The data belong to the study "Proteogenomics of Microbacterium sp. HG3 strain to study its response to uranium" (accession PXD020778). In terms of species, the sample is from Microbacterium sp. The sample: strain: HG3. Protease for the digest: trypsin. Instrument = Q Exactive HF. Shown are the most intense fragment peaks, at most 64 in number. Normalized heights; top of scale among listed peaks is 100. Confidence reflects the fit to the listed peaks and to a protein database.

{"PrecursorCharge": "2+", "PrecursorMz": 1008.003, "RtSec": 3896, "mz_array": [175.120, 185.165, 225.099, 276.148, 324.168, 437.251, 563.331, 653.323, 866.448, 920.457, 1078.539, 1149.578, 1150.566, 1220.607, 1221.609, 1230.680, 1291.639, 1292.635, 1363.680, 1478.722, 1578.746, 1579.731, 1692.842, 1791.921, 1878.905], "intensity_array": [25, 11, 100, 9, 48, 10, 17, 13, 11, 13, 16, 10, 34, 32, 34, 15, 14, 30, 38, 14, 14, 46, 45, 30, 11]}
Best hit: HSVLTDAAAAASGANDQFLR
Assignment confidence: high
Monoisotopic mass: 2013.9868 Da
Order not fixed by the main ion series: H1-S2, T5-D6, A11-S12, G13-D16, Q17-L19
Ion assignments: 175.120 = y(1), 563.331 = y(4), 920.457 = y(8), 1078.539 = y(10), 1149.578 = y(11), 1220.607 = y(12), 1291.639 = y(13), 1578.746 = y(16), 225.099 = b(2), 324.168 = b(3), 437.251 = b(4), 653.323 = b(6), 866.448 = b(9), 1221.609 = y(12) 13C